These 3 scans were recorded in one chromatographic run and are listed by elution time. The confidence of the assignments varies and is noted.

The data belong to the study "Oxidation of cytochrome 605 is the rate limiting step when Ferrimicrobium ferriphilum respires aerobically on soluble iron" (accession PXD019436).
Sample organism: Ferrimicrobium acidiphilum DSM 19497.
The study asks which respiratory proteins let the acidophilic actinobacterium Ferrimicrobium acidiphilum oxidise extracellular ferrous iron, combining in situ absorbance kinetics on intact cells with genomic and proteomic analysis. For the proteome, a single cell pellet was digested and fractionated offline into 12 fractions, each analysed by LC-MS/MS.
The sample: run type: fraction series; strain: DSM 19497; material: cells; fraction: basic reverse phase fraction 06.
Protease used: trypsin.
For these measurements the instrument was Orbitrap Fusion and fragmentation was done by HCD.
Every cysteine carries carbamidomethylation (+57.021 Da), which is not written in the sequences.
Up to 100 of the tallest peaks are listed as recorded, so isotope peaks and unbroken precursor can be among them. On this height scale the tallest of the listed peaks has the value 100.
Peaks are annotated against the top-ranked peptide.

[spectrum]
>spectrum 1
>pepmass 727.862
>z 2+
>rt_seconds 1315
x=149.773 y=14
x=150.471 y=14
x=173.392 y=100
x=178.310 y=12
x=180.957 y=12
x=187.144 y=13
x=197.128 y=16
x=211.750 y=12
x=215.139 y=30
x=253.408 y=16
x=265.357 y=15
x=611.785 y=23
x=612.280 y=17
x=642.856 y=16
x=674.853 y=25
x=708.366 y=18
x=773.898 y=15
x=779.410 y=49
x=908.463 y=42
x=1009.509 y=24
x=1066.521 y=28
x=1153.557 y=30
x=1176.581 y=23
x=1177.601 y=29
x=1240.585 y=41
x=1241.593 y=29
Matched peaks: y7 779.410, y12 1240.585, y11 1153.557, b2 215.139, y12 isotope 1241.593, y10 1066.521, y9 1009.509, y12-CH4SO 1176.581, y12-H2O++ 611.785, y6 708.366, b2-H2O 197.128, a2 187.144
Shortlist:
- LTSSGTEATM[+15.9949]TALR, firm, 99%
Monoisotopic mass: 1453.7083 Da | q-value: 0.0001 | Residues the ladder does not order: L1-T2, T6-E7, T9-R14

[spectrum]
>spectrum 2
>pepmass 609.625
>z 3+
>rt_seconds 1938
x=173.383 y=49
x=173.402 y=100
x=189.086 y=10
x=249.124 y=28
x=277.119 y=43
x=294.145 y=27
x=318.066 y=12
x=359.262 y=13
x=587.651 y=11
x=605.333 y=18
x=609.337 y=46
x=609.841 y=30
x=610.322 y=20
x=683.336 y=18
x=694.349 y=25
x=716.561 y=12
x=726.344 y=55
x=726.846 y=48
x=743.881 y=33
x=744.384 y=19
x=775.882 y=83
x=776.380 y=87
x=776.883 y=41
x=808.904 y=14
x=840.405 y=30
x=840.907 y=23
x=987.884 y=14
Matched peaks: y13++ isotope 776.380, y13++ 775.882, y12++ 726.344, y12++ isotope 726.846, b2 277.119, y13++ 2nd isotope 776.883, y13-CH4SO++ 743.881, y14++ 840.405, a2 249.124, y12-CH4SO++ 694.349, y14++ isotope 840.907, y13-CH4SO++ isotope 744.384
Shortlist:
- FEVSDLSEIEAEM[+15.9949]RR, tentative, 60%

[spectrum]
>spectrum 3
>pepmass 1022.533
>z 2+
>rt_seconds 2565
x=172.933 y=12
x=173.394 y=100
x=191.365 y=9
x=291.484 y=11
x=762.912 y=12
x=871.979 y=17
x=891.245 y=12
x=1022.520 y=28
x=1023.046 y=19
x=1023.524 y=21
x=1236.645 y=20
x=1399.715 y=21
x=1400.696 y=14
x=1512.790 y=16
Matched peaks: y11 1399.715, y10 1236.645, y12 1512.790
Shortlist:
- ISSMLLYGDLKDWYLAR, tentative, 60%